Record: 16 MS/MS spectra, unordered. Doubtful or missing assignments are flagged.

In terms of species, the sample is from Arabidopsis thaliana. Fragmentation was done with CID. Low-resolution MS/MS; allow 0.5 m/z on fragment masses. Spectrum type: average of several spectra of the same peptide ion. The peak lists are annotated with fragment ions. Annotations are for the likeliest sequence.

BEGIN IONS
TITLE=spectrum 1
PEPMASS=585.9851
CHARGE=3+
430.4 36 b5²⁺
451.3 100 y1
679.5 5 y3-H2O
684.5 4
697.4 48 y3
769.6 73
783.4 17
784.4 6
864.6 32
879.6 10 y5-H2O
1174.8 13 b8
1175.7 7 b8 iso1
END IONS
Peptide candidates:
  [iTRAQ8plex]-SPEQIEADMK[iTRAQ8plex] (0.90)
Theoretical neutral mass: 1754.9334 Da; Protein's organism: Arabidopsis thaliana

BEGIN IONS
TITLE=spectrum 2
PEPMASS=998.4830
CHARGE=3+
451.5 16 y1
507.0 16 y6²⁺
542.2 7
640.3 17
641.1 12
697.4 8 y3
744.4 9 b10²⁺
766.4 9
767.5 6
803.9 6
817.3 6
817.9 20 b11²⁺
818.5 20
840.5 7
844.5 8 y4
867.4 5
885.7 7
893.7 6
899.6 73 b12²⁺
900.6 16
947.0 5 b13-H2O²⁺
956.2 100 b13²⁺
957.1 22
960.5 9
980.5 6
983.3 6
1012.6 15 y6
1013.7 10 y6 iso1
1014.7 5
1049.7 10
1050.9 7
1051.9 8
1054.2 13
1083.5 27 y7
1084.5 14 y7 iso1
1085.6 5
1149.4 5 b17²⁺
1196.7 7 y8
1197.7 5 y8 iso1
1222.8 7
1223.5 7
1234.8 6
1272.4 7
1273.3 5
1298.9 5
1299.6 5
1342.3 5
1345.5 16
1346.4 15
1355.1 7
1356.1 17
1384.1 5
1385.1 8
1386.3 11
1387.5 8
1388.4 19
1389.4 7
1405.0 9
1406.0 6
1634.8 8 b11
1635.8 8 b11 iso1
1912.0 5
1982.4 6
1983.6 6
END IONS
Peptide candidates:
  [iTRAQ8plex]-Q[Deamidated]YNLDNMMDGFYIAPAFMDK[iTRAQ8plex] (0.40)
  [iTRAQ8plex]-QYN[Deamidated]LDNMMDGFYIAPAFMDK[iTRAQ8plex] (0.25)
  [iTRAQ8plex]-QYNLDN[Deamidated]MMDGFYIAPAFMDK[iTRAQ8plex] (0.25)
Protein's organism: Arabidopsis thaliana

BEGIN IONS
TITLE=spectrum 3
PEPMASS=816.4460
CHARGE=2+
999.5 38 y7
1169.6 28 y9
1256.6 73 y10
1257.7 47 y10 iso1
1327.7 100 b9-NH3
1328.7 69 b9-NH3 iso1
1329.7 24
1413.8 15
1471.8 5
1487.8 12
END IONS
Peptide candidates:
  [iTRAQ8plex]-ASGLWYQSFLR (0.90)
Theoretical neutral mass: 1630.8774 Da; Protein's organism: Arabidopsis thaliana

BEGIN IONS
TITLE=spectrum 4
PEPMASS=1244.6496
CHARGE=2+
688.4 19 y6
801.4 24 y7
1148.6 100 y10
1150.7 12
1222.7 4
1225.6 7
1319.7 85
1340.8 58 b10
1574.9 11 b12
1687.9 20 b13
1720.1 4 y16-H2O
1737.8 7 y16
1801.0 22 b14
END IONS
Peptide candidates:
  [iTRAQ8plex]-YGLLC[Carbamidomethyl]GSDGLPHLIVNGDQR (0.90)
Theoretical neutral mass: 2487.2847 Da; Protein's organism: Arabidopsis thaliana

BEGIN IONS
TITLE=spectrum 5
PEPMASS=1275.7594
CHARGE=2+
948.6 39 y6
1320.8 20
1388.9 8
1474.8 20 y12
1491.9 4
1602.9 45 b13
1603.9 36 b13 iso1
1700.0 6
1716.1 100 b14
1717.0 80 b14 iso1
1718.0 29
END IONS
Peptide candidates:
  [iTRAQ8plex]-ANNLVFLSGVLGLIPETGK[iTRAQ8plex] (0.60)
  another sequence or form (0.40)

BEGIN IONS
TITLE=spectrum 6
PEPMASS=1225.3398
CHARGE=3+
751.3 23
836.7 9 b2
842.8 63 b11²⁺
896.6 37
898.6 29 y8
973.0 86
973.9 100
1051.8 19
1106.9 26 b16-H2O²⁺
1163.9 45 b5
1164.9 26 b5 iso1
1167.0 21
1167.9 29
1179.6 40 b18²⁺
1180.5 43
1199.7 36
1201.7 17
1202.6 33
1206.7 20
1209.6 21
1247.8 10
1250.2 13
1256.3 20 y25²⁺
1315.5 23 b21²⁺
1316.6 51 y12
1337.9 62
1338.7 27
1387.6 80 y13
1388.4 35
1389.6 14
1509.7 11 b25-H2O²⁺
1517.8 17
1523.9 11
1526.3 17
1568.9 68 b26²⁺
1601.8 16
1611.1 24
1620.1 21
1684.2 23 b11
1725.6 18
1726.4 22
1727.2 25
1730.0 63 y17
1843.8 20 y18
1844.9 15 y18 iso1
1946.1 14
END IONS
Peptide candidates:
  [iTRAQ8plex]-K[iTRAQ8plex]VVDLPPAAIAFNPSTGAGTIFDSGTVYTR (0.90)
Theoretical neutral mass: 3672.9977 Da

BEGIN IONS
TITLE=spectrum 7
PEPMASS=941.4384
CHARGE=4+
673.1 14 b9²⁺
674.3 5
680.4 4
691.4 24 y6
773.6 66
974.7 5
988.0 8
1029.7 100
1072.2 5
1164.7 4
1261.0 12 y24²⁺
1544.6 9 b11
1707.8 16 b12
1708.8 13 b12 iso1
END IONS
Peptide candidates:
  [iTRAQ8plex]-YC[Carbamidomethyl]DDDGNVTEAYPFNLNGSPLGIAAIC[Carbamidomethyl]SPDGR (0.60)
  another sequence or form (0.40)

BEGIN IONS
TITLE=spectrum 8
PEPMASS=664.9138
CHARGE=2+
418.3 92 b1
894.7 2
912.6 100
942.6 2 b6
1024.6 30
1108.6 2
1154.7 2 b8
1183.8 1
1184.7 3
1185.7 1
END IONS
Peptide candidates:
  [iTRAQ8plex]-IPAVQELVR (0.90)
Theoretical neutral mass: 1327.8130 Da; Protein's organism: Arabidopsis thaliana

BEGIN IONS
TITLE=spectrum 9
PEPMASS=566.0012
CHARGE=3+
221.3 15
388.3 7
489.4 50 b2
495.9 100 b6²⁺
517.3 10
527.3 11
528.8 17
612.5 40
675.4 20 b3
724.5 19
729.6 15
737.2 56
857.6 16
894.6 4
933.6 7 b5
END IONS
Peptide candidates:
  [iTRAQ8plex]-AIWEEGAAIK[iTRAQ8plex] (0.90)
Theoretical neutral mass: 1694.9817 Da; Protein's organism: Arabidopsis thaliana

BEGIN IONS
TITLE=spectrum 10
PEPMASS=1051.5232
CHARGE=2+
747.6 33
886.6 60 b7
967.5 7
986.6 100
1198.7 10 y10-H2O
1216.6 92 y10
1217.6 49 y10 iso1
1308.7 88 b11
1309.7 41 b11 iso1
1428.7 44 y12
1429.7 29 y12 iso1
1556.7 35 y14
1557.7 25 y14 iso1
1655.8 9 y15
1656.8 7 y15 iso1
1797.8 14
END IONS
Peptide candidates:
  [iTRAQ8plex]-AAVGAPDHLGDC[Carbamidomethyl]PFSQR (0.90)
Theoretical neutral mass: 2101.0318 Da; Protein's organism: Arabidopsis thaliana

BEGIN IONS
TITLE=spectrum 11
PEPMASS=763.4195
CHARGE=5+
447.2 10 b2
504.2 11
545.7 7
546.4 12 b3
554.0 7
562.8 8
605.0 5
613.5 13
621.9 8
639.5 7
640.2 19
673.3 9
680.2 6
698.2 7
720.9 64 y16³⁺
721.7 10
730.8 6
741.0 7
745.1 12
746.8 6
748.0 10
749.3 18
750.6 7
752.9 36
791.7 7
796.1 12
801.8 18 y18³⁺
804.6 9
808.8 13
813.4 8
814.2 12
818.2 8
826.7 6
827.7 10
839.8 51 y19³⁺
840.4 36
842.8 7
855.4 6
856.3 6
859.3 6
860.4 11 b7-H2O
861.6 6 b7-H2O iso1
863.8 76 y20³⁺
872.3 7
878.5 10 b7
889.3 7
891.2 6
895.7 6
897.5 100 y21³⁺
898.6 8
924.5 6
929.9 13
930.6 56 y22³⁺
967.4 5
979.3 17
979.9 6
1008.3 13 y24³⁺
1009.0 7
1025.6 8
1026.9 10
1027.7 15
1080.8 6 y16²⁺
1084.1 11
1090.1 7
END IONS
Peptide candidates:
  [iTRAQ8plex]-AAVSTGSFVTADELPSLVEK[iTRAQ8plex]PAAEVIHFYR (0.90)
Theoretical neutral mass: 3812.0610 Da; Protein's organism: Arabidopsis thaliana

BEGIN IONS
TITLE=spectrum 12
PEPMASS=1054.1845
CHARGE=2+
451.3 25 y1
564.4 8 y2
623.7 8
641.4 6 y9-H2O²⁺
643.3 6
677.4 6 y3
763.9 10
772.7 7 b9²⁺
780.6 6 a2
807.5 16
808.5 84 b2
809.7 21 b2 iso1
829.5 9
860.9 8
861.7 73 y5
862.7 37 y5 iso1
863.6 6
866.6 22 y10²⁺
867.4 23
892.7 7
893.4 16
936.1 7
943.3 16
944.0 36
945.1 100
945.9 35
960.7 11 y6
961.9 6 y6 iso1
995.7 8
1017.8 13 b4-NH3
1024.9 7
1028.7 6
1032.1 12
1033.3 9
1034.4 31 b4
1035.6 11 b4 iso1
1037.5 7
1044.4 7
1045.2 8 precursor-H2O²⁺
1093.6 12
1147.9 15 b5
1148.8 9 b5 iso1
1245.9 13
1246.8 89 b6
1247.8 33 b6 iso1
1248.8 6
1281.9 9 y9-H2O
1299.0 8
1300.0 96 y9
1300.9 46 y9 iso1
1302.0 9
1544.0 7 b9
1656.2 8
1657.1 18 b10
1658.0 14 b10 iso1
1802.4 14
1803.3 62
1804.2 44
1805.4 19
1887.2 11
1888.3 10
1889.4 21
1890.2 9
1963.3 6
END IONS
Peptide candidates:
  [iTRAQ8plex]-AK[iTRAQ8plex]PELVPSLLK[iTRAQ8plex] (0.99)
Theoretical neutral mass: 2106.3544 Da; Protein's organism: Arabidopsis thaliana

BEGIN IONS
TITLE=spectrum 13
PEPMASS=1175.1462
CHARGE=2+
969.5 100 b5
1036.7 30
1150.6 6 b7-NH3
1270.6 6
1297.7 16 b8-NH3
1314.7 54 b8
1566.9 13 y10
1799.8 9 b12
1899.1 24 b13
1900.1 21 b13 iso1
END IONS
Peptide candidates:
  [iTRAQ8plex]-NYSNWPTFPQIFVK[iTRAQ8plex] (0.90)
Theoretical neutral mass: 2348.2779 Da; Protein's organism: Arabidopsis thaliana

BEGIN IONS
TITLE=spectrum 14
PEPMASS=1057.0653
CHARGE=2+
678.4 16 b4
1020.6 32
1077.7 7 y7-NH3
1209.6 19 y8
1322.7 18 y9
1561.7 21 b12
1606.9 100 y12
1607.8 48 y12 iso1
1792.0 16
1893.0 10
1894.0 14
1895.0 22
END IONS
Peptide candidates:
  [iTRAQ8plex]-SDGNILDDLNEATK[iTRAQ8plex] (0.90)
Theoretical neutral mass: 2112.1160 Da; Protein's organism: Arabidopsis thaliana

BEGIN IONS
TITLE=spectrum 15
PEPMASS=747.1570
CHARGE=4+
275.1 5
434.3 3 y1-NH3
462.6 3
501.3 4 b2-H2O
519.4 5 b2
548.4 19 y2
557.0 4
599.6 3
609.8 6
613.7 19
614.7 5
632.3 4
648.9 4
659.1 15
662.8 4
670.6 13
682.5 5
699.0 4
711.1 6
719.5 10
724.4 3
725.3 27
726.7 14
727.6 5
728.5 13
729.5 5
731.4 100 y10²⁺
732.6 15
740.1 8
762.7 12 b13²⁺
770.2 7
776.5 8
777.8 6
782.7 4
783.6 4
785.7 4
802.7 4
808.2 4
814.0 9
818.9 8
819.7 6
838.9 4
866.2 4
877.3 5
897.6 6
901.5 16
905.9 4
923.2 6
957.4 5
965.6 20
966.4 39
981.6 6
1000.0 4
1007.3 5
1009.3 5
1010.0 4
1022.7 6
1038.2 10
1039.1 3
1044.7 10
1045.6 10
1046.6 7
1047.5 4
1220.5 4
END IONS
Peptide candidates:
  [iTRAQ8plex]-N[Deamidated]VAAGMTGGLAYILDEDNTLLPK[iTRAQ8plex] (0.50)
  [iTRAQ8plex]-NVAAGMTGGLAYILDEDN[Deamidated]TLLPK[iTRAQ8plex] (0.10)
  another sequence or form (0.40)

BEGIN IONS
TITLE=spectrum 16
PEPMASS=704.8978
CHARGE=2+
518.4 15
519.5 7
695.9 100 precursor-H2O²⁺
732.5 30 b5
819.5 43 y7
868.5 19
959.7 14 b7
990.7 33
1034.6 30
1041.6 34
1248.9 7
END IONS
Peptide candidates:
  [iTRAQ8plex]-ATLAAVQQM[Oxidation]R (0.90)
Theoretical neutral mass: 1407.7811 Da; Protein's organism: Arabidopsis thaliana